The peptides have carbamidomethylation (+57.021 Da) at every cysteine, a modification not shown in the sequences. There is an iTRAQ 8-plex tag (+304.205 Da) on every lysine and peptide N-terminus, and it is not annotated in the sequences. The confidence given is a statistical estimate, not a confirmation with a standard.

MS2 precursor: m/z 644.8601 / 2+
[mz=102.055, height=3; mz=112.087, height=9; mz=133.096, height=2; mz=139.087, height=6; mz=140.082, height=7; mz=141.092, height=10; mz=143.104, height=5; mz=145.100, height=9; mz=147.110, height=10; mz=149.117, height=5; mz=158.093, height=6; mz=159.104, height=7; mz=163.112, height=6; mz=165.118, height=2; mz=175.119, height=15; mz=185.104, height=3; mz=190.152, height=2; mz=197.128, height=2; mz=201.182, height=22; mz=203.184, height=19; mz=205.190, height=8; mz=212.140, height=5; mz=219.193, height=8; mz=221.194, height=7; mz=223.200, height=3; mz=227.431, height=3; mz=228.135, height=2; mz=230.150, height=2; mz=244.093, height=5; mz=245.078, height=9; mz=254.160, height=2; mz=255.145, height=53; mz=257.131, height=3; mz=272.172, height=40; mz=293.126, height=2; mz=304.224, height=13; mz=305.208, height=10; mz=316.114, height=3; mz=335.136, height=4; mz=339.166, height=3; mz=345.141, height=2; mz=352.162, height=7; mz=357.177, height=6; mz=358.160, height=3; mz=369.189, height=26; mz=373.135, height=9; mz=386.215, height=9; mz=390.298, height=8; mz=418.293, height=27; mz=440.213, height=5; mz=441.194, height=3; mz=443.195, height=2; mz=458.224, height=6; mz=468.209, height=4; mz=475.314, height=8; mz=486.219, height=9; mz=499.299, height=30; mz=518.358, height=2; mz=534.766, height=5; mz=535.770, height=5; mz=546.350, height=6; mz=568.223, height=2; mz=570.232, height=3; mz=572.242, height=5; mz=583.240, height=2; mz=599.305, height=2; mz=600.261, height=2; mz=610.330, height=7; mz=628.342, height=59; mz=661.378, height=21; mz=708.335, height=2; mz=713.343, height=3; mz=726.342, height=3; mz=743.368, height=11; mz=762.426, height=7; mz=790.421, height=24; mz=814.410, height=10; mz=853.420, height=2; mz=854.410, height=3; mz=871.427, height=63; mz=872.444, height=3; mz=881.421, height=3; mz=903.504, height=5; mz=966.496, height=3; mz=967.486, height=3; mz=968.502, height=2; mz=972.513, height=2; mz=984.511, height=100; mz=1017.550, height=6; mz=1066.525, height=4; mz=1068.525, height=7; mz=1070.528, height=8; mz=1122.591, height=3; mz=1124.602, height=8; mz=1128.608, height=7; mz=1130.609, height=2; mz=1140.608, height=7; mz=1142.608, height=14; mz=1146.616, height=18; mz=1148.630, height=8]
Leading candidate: LGADEINPR, 99%
Modifications: only the fixed ones; Molecular formula: C48[13C]7H93N16[15N]O18; Calculated monoisotopic mass: 1287.7090 Da; Error: -2.6 ppm; Share of listed intensity explained: 52%; Backbone bonds with an ion: 8 of 8; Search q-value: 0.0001
Peak labels: [(102.055, "imm(E)"), (112.087, "imm(R-NH3)"), (158.093, "y1-NH3"), (175.119, "y1"), (228.135, "int(IN)"), (244.093, "int(GAD)"), (245.078, "int(DE)"), (254.160, "y2-H2O"), (255.145, "y2-NH3"), (272.172, "y2"), (316.114, "int(ADE)"), (339.166, "int(EIN-H2O)"), (357.177, "int(EIN)"), (358.160, "int(DEI)"), (369.189, "y3-NH3"), (373.135, "int(GADE)"), (386.215, "y3"), (390.298, "a1"), (418.293, "b1"), (475.314, "b2"), (499.299, "y4"), (518.358, "a3"), (546.350, "b3"), (610.330, "y5-H2O"), (628.342, "y5"), (661.378, "b4"), (726.342, "y6-NH3"), (743.368, "y6"), (762.426, "a5"), (790.421, "b5"), (814.410, "y7"), (853.420, "y8-H2O"), (854.410, "y8-NH3"), (871.427, "y8"), (903.504, "b6"), (1017.550, "b7")]

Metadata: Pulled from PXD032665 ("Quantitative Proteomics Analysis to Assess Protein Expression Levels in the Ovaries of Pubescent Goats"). organism=Capra hircus. The sample: strain: Anhui white goat; material: ovary; itraq mix: prepubertal and pubertal ovaries. Digestion of the proteins employed trypsin. For these measurements the instrument was Q Exactive HF.